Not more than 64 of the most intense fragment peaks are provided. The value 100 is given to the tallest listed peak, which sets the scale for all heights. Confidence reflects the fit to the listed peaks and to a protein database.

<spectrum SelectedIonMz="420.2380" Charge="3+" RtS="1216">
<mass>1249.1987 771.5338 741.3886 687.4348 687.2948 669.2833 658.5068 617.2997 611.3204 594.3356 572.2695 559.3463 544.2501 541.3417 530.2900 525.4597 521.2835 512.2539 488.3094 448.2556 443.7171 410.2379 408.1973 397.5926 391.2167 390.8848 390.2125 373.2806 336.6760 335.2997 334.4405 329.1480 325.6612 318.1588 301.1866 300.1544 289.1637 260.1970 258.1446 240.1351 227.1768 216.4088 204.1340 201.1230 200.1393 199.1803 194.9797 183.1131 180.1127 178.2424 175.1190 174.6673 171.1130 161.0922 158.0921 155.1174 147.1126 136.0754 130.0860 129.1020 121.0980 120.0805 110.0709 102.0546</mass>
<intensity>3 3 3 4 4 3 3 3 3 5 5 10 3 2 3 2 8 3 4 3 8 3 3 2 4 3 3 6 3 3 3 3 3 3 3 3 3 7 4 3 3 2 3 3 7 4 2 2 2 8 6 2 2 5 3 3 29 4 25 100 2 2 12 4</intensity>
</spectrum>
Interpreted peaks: 102.0546 [E immonium] | 129.1020 [y(1)-18] | 130.0860 [y(1)-17] | 147.1126 [y(1)] | 183.1131 [b(2)-17] | 200.1393 [b(2)] | 260.1970 [y(2)] | 300.1544 [int(ADL)] | 301.1866 [a(3)] | 373.2806 [y(3)] | 443.7171 [b(8)^2] | 488.3094 [y(4)] | 521.2835 [y(9)-18^2] | 530.2900 [y(9)^2] | 541.3417 [y(5)-18] | 559.3463 [y(5)] | 572.2695 [b(5)] | 594.3356 [y(10)^2] | 687.4348 [y(6)]
Suggested sequence: AKENEKADLLK (confident, 99%)
PTMs: none | Calculated mass: 1257.6929 Da | Cleavages seen: 8 of 10 | Observed mass: 1257.692 Da | Residues the ladder does not order: E3-E5

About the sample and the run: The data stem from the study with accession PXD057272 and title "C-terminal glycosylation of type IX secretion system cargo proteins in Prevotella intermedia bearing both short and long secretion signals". Organism(s): Prevotella intermedia ATCC 25611 = DSM 20706. Enzyme: trypsin. These spectra were measured on Orbitrap Fusion Lumos.